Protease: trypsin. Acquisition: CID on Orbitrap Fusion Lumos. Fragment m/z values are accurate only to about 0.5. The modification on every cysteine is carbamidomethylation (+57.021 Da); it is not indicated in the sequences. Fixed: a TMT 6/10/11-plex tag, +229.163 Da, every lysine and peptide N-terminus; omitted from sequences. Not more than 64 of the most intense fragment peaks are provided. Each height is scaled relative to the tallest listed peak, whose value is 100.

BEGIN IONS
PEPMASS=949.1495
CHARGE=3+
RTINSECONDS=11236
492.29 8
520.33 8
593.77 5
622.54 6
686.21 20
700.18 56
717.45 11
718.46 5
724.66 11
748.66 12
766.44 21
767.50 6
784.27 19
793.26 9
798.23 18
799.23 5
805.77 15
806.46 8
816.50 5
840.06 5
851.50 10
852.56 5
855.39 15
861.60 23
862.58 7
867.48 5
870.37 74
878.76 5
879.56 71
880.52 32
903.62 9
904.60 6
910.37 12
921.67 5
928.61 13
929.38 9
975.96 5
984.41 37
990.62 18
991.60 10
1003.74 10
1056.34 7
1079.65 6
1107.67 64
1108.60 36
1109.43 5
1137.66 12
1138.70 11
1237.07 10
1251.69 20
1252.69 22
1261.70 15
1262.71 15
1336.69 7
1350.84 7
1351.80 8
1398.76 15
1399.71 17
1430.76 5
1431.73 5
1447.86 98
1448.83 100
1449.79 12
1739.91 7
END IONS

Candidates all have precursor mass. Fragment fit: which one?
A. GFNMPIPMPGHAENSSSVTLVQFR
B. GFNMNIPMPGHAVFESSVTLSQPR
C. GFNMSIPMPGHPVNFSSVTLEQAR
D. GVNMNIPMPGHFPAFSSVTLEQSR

GFNMSIPMPGHPVNFSSVTLEQAR, labeled C. Totals of matched b and y ions: 4 for A, 5 for B, 23 for C and 2 for D.

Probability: 99%
Peaks accounted for: 1448.83 = y13+ iso1, 1447.86 = y13+, 870.37 = y16++, 879.56 = b6+, 1107.67 = b8+, 700.18 = b11++, 984.41 = y18++, 1108.60 = b8+ iso1, 880.52 = b6+ iso1, 766.44 = b5+, 1251.69 = y11+, 798.23 = b13++, 990.62 = y9+, 1261.70 = b10+, 855.39 = b14++, 1262.71 = b10+ iso1, 1398.76 = b11+, 928.61 = b15++, 748.66 = b12++, 1137.66 = y10+, 717.45 = y6+, 724.66 = y13++, 851.50 = a6+, 1237.07 = b21++, 991.60 = y9+ iso1, 903.62 = y8+, 793.26 = y14++, 520.33 = a3+, 1350.84 = y12+, 767.50 = b5+ iso1, 904.60 = y8+ iso1, 1079.65 = a8+, 816.50 = y7+, 1430.76 = y13-NH3+, 1431.73 = y13-NH3+ iso1, 718.46 = y6+ iso1